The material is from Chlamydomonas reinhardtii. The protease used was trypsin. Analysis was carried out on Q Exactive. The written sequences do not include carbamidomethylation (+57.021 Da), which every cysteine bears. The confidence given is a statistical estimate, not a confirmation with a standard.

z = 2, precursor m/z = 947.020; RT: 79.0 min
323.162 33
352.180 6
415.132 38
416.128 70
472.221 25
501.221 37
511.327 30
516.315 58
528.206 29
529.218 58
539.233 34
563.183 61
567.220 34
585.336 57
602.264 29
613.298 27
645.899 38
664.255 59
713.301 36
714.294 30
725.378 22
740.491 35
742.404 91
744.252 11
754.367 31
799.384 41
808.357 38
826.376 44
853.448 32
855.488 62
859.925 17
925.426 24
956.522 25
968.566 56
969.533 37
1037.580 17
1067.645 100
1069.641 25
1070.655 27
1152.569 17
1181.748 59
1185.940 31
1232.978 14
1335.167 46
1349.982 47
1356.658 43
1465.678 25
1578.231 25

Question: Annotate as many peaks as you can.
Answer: y4 at 516.315, y6 at 742.404, y7 at 855.488, y8 at 968.566, y9 at 1067.645, b4 at 415.132, b5 at 528.206, b7 at 713.301, b8 at 826.376, y6-NH3 at 725.378, y11-H2O++ at 645.899, b6-H2O at 567.220, b8-H2O at 808.357

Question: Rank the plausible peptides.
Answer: [-17.0265]-QMGDLGQIVLLPELDIR - very strong

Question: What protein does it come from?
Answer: Putative NADH:ubiquinone oxidoreductase 39 kDa subunit (CHLRE_10g434450v5, Q6V506), residues 96 to 112.